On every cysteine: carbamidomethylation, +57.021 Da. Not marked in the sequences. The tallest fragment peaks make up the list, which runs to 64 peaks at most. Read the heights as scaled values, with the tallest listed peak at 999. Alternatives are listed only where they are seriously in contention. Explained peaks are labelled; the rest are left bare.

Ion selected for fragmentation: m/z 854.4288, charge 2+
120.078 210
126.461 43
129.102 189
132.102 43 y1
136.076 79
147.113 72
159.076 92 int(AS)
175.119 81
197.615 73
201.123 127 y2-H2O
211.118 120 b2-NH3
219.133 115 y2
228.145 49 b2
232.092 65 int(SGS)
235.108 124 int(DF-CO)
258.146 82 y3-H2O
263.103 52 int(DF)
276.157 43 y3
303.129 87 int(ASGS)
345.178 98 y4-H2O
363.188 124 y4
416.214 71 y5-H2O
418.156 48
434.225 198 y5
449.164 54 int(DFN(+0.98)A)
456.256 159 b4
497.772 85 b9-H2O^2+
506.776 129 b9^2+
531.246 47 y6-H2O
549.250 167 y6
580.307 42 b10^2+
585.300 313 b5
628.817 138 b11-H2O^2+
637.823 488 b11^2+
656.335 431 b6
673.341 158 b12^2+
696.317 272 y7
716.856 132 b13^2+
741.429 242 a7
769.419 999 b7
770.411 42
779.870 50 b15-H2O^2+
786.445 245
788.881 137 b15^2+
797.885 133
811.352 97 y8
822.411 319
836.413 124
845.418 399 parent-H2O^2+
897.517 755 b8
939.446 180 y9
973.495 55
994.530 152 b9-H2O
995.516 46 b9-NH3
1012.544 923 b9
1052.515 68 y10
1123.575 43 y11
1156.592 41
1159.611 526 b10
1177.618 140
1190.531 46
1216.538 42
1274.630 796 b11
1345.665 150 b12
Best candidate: ARVEEALKDFN(+0.98)ASGSL
Match confidence: very high
Modifications: deamidation on N11
Error: -2.6 ppm
Explained intensity: 83%
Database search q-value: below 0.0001
Protein's organism: Sordaria macrospora
Neutral mass: 1706.843 Da

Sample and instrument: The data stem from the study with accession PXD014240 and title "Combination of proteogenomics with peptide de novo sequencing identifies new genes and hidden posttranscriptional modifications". The material is from Sordaria macrospora. Recorded for this sample: strain: R19027 (wild type); genotype: wild type; genome: PRJNA391581; material: mycelium; time: 7 days; medium: BMM liquid medium; method: trypsin digestion, pH 8. The enzyme used for digestion was trypsin.